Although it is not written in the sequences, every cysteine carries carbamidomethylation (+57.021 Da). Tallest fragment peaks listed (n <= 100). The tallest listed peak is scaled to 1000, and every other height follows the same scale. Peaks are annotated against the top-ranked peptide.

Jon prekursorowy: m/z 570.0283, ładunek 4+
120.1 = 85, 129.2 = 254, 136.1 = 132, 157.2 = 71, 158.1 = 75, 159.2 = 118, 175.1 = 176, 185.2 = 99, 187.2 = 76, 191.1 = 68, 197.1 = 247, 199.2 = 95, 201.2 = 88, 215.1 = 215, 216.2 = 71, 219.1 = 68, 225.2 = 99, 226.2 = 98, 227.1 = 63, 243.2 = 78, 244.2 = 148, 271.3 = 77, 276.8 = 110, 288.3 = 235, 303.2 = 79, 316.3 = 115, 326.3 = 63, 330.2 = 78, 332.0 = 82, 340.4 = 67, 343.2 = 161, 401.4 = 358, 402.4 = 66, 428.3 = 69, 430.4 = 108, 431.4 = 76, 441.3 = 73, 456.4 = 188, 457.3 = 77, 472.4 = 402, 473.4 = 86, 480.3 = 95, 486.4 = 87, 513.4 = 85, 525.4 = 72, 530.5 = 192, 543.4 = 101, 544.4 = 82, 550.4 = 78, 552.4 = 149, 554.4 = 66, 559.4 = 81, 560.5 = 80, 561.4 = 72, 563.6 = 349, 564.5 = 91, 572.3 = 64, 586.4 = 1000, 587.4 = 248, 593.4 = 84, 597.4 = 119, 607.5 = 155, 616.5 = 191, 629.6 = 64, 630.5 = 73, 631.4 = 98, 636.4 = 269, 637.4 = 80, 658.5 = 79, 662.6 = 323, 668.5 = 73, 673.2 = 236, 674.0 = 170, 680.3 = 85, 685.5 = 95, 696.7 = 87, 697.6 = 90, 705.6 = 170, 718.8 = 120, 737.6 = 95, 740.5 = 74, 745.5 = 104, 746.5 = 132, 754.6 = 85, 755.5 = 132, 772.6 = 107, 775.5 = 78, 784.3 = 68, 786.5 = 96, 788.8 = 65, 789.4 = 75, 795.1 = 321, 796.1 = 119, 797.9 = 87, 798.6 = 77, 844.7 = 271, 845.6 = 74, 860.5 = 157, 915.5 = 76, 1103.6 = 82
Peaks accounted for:
563.6 y15+++
795.1 y14++
844.7 y15++
673.2 y12++ or y18-H2O+++
215.1 a2
530.5 y14+++
616.5 y11++
175.1 y1
552.4 y10++
746.5 y7
316.3 y6++
430.4 y8++
225.2 b2-H2O
631.4 y6
737.6 y13++
1103.6 y10
303.2 y3
243.2 b2
158.1 y1-NH3
157.2 y1-H2O
Match: ELESMVDELKEDIDAEKGAR [near certain, 99%]
Modifications: none | Calculated monoisotopic mass: 2276.0842 Da | Precursor mass error: -0.0 ppm | Matched intensity: 24% | Cleavages seen: 11 of 19 | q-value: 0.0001 | Protein: Uncharacterized protein (A0A913XA20) | Location: 1111-1130

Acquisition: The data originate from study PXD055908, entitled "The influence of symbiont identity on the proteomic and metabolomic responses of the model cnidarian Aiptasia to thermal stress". The material is from Exaiptasia diaphana. Experimental condition: material: host tissue fraction (symbionts removed). The peptides come from proteins digested with trypsin. Instrument and fragmentation method: Orbitrap Fusion Lumos, HCD. Expect fragment mass errors of up to 0.5 m/z.